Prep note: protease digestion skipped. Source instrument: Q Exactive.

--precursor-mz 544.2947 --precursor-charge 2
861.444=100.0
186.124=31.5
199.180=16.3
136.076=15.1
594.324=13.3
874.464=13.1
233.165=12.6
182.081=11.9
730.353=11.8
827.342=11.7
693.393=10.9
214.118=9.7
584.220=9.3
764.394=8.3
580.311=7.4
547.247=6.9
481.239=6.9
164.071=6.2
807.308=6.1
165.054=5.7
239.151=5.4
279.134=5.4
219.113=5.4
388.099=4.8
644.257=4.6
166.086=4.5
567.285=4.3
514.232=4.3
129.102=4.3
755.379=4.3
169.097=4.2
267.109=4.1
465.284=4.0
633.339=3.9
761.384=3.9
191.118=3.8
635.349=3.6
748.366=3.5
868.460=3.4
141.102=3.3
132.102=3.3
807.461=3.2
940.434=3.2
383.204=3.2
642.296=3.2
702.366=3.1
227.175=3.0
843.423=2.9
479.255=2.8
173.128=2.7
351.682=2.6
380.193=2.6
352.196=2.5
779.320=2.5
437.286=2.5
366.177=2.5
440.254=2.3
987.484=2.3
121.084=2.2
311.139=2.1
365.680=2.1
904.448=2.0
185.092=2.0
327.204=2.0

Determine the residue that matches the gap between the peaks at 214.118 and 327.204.
Observed difference: 113.086. Matching residue: leucine or isoleucine (L/I). Residue mass: 113.084.

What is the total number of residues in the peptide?
9 amino acid residues.

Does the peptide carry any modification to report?
The answer is no.

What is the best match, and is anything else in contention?
NVITLHEVY
Confidence: high, 98%
Other candidates: none found

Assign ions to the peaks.
136.076 [imm(Y)], 164.071 [y1-H2O+], 182.081 [y1+], 186.124 [a2+], 214.118 [b2+], 327.204 [b3+], 352.196 [internal TLH], 366.177 [internal HEV], 380.193 [internal LHE], 465.284 [internal ITLH], 481.239 [internal TLHE], 547.247 [y4+], 761.384 [y6+], 874.464 [y7+]

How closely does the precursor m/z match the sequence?
The calculated m/z is 544.2928, so the error is +3.6 ppm.